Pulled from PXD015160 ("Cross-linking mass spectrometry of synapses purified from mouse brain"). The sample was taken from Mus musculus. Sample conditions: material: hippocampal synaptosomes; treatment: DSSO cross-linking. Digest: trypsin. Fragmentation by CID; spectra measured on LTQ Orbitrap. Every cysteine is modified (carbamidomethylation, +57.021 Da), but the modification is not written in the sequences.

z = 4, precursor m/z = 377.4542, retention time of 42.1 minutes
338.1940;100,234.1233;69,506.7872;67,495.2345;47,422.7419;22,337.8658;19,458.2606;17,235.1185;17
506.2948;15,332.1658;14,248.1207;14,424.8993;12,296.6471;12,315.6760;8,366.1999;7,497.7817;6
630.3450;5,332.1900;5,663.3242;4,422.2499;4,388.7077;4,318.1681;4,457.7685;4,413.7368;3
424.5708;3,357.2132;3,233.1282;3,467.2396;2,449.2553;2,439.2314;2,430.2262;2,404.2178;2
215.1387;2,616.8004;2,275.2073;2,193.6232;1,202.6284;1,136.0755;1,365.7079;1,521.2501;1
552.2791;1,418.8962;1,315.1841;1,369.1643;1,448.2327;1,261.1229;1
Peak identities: 275.21 is y2 +KK; 202.63 is y3 2+ +Q(deam); 630.35 is y5 +PE; 315.68 is y5 2+; 366.20 is y6 2+ +T; 422.74 is y7 2+ +L; 458.26 is y8 2+ +A; 506.79 is y9 2+ +P; 338.19 is y9 3+; 424.90 is y11 3+ +PY; 235.12 is b2 +PH; 495.23 is b4 +PY; 248.12 is b4 2+; 296.65 is b5 2+ +P; 663.32 is b6 +A; 388.71 is b7 2+ +L; 439.23 is b8 2+ +T; 552.28 is b10 2+ +PE; 616.80 is b11 2+ +Q(deam); 413.74 is y7-H2O 2+; 449.26 is y8-H2O 2+; 497.78 is y9-H2O 2+; 430.23 is b8-H2O 2+; 467.24 is a4; 215.14 is internal LT; 233.13 is internal PY-CO; 261.12 is internal PY; 136.08 is Imm-Y
Call: PHPYPALTPEQ(deam)KK
Confidence in the match: 98%
Other contenders: none close
Mods: deamidation on Q11; Molecular formula: C70H107N17O20; Error: -0.1 ppm; Bond coverage: 8 of 12; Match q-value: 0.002; Taxon: Mus musculus; Neutral mass: 1505.788 Da; Stretches of unproven order: P1-H2, P3-Y4, P9-E10